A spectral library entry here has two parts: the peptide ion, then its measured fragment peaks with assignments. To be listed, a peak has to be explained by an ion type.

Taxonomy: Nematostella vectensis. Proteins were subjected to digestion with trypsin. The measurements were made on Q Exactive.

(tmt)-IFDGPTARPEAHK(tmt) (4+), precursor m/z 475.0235
110.07 999 Imm-H
112.09 27 Imm-R-NH3
120.08 382 Imm-F
155.08 59 GP internal
171.11 48 PT-CO internal
181.11 38 AH-CO internal
199.11 36 PT internal
209.10 62 AH internal
227.10 36 PE internal
230.17 669 whole tag
263.10 32 FD internal
315.26 165 a1
329.19 36 TAR internal
343.25 445 b1
376.27 791 y1
462.33 32 a2
490.32 318 b2
513.33 568 y2
584.37 196 y3
605.35 648 b3
652.34 31 PTARPE internal
662.37 334 b4
752.40 34 b12-H2O(2+)
810.46 226 y5
1037.60 243 y7
1087.60 37 b8
1120.64 68 y8-H2O
1138.65 599 y8
1235.70 277 y9
1274.71 53 y10-H2O
1285.70 112 a10
1292.72 251 y10
1295.69 67 b10-H2O
1313.70 311 b10
1356.74 113 a11
1366.73 27 b11-H2O
1384.74 81 b11
1407.75 41 y11
1554.81 46 y12
Assignment confidence: secure, 99%

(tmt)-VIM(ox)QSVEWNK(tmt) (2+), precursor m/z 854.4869
230.17 999 whole tag
301.24 241 a1
329.24 349 b1
376.27 244 y1
414.33 159 a2
442.32 167 b2
490.32 98 y2
525.36 61 b3-CH4SO
653.42 55 b4-CH4SO
676.39 144 y3
740.45 59 b5-CH4SO
805.44 117 y4
839.52 39 b6-CH4SO
904.51 48 y5
968.56 89 b7-CH4SO
991.54 105 y6
1119.60 69 y7
1315.72 119 y9-CH4SO
Assignment confidence: probable, 90%

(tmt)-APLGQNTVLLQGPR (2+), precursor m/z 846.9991
101.07 41 Imm-Q
112.09 41 Imm-R-NH3
175.12 134 y1
230.17 999 whole tag
255.14 61 y2-NH3
272.17 53 y2
273.21 350 a1
301.21 585 b1
312.17 85 y3-NH3
329.19 55 y3
511.34 59 b3
570.34 40 y5
683.42 78 y6
696.90 79 y13(2+)
838.48 56 precursor-NH3(2+)
883.54 63 y8
911.51 56 b7
992.57 50 b8-H2O
997.58 78 y9
1010.58 42 b8
1123.67 82 b9
1182.65 175 y11
1236.75 44 b10
1295.74 62 y12
1375.76 37 y13-NH3
1392.79 773 y13
Assignment confidence: secure, 99%

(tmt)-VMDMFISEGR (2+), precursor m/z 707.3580
102.05 64 Imm-E
104.05 65 Imm-M
112.09 181 Imm-R-NH3
120.08 352 Imm-F
157.11 53 y1-H2O
158.09 232 y1-NH3
175.12 999 y1
215.11 151 y2-NH3
230.17 903 whole tag
232.14 584 y2
279.11 52 MF internal
301.24 316 a1
329.24 300 b1
378.11 75 MDM internal
431.19 67 y4-NH3
448.21 73 y4
460.28 99 b2
575.30 560 b3
698.35 101 precursor-H2O(2+)
825.42 80 a5
839.40 572 y7
853.41 500 b5
954.43 107 y8
966.49 151 b6
1035.52 63 b7-H2O
1053.53 70 b7
1085.47 300 y9
1182.57 58 b8
Assignment confidence: secure, 99%